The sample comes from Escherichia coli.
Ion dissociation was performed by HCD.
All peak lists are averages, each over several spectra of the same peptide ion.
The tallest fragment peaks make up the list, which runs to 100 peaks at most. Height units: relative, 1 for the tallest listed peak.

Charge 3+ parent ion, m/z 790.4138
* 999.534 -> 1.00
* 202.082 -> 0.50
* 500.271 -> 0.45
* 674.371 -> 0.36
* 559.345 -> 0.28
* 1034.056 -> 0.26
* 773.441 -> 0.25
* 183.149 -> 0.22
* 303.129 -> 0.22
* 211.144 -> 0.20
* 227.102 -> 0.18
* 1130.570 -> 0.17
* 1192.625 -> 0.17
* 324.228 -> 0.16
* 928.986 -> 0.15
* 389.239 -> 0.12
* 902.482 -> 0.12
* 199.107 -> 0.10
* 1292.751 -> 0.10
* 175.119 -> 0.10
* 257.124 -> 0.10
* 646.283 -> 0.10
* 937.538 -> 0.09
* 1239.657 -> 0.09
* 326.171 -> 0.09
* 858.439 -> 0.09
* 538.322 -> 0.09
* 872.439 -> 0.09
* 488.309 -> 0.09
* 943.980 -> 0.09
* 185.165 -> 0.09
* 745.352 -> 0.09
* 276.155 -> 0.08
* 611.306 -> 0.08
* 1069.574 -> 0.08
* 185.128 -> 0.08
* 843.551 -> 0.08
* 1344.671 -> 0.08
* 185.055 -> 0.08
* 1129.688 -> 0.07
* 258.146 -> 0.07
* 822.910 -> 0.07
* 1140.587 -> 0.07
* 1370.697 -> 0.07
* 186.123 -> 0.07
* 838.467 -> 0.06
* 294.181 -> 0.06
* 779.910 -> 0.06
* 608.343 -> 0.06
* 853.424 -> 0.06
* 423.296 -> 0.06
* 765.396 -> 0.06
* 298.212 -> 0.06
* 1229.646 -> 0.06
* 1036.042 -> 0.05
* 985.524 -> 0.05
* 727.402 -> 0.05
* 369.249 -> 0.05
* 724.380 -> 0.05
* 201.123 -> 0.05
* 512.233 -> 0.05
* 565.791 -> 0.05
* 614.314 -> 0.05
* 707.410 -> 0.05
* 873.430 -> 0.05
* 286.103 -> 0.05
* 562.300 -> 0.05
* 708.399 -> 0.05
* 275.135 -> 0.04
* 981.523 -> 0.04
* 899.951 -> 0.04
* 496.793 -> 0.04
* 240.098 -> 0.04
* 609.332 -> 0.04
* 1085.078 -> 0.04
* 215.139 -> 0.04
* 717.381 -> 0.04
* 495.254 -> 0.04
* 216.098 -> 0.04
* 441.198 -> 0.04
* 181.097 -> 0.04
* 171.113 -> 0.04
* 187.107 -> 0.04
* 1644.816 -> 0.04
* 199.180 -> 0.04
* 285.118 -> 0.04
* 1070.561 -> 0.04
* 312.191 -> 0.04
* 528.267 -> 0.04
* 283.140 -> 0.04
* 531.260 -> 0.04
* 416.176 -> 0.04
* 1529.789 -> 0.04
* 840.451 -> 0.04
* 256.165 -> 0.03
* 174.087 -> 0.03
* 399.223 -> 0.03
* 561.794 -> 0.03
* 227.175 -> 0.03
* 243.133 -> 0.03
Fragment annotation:
y2 +EK	276.155
y3 +L	389.239
y4 +V	488.309
y5 +A	559.345
y6 +N(+0.98)	674.371
y7 +V	773.441
y8 +E	902.482
y9 +P	999.534
y9²⁺	500.271
y10 +M	1130.570
y10²⁺	565.791
y11 +V	1229.646
y12 +D	1344.671
y14 +GK	1529.789
y14²⁺	765.396
y15 +D	1644.816
y15²⁺	822.910
y16²⁺ +V	872.439
y17²⁺ +L	928.986
y18²⁺ +I	985.524
y19²⁺ +P	1034.056
b2 +SN	202.082
b3 +T	303.129
b8	840.451
b11 +GKD	1140.587
b12 +V	1239.657
b13 +M	1370.697
y2-H2O	258.146
y9-H2O	981.523
b2-NH3	185.055
b3-H2O	285.118
b3-NH3	286.103
b5-H2O	495.254
b6-H2O	608.343
b7-H2O	707.410
b7-NH3	708.399
b11-H2O²⁺	561.794
a2	174.087
a3	275.135
int(AV)	171.113
int(TP-H2O)	181.097
int(PI-CO)	183.149
int(GK)	186.123
int(TP)	199.107
int(IL-CO)	199.180
int(PI)	211.144
int(LE-CO)	215.139
int(NT)	216.098
int(PE)	227.102
int(IL)	227.175
int(LE)	243.133
int(TPI-H2O)	294.181
int(TPI)	312.191
int(PIL)	324.228
int(PEV)	326.171
int(N(+0.98)AVL)	399.223
int(DGKD)	416.176
int(PILV)	423.296
int(PEVN(+0.98))	441.198
int(PEVN(+0.98)A)	512.233
int(PILVD)	538.322
int(PEVN(+0.98)AV)	611.306
b11-H2O²⁺ 13C	562.300
Best match: SNTPILVDGKDVMPEVN(+0.98)AVLEK (very strong)
Modified residues: deamidation on N17
Backbone bonds with an ion: 18 of 21
From protein: Glucose-6-phosphate isomerase (pgi, P0A6T1)
Location: 105-126
Species: Escherichia coli
Residues whose order the peaks leave open: S1-N2, G9-K10, E21-K22